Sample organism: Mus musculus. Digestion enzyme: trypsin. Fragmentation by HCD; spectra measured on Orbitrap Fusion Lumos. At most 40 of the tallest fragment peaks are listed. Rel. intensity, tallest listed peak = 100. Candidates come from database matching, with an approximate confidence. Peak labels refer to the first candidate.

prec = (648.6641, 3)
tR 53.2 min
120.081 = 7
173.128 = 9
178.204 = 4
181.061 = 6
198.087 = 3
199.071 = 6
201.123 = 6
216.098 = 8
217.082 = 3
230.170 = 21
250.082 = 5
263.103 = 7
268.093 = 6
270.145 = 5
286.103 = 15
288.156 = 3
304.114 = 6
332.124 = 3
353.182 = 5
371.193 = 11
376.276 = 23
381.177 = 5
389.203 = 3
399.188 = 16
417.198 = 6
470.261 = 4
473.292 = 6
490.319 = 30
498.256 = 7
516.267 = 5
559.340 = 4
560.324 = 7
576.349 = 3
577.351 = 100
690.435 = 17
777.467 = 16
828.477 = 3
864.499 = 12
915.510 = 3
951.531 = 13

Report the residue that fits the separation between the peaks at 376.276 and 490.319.
The residue mass of asparagine (N) is 114.043, which matches the gap of 114.043.

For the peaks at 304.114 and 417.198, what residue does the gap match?
Gap 113.084: leucine or isoleucine (L/I), residue mass 113.084.

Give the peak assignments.
120.081 → imm(F)
173.128 → int(SL-CO)
198.087 → int(SQ-H2O)
199.071 → b2-H2O
201.123 → int(SL)
216.098 → int(SQ)
217.082 → b2
230.170 → cleaved tag
263.103 → int(FD)
270.145 → int(SSL-H2O)
286.103 → b3-H2O
288.156 → int(SSL)
304.114 → b3
376.276 → y1
389.203 → a4
399.188 → b4-H2O
417.198 → b4
473.292 → y2-NH3
490.319 → y2
498.256 → b5-H2O
516.267 → b5
559.340 → y3-H2O
560.324 → y3-NH3
577.351 → y3
690.435 → y4
777.467 → y5
864.499 → y6
951.531 → y7

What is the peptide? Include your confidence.
ESSLVFDSQSSSISNK[+229.1629]
Chance of being right: 99%
Also possible: nothing close

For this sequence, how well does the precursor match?
Theoretical m/z 648.6635; mass error +0.9 ppm.

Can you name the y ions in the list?
y1, y2, y3, y4, y5, y6 and y7.

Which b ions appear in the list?
b2, b3, b4 and b5.

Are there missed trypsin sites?
Zero missed sites.